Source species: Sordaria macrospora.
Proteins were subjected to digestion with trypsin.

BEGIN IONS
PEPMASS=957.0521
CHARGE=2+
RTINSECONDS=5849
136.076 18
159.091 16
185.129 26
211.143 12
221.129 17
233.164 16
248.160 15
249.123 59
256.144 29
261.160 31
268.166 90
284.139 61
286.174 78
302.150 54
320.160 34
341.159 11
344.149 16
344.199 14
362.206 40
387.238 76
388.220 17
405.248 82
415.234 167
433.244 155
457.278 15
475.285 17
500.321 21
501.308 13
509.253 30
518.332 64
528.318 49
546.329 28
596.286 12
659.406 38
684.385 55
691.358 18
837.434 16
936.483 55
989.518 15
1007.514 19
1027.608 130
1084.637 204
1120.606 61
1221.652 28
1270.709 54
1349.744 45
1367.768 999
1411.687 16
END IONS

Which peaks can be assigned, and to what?
248.160: y2 +TK
659.406: y6
1027.608: y10
1084.637: y11 +G
1270.709: y12 +W
1367.768: y13 +P
684.385: y13^2
185.129: b2 +LA
286.174: b3 +T
433.244: b4 +F
546.329: b5 +I
457.278: y9-17^2
1349.744: y13-18
268.166: b3-18
415.234: b4-18
528.318: b5-18
405.248: a4
518.332: a5
211.143: internal-IP
221.129: internal-TF-28
233.164: internal-FI-28
249.123: internal-TF
256.144: internal-PW-28
261.160: internal-FI
284.139: internal-PW
302.150: internal-ATF-18
320.160: internal-ATF
341.159: internal-PWG
344.199: internal-TFI-18
362.206: internal-TFI
509.253: internal-PWGPA
596.286: internal-PWGPAS
159.091: immonium W

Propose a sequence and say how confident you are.
1. LATFIPWGPASIQVALTK	99%

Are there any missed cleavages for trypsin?
None.

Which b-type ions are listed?
b2, b3, b4 and b5.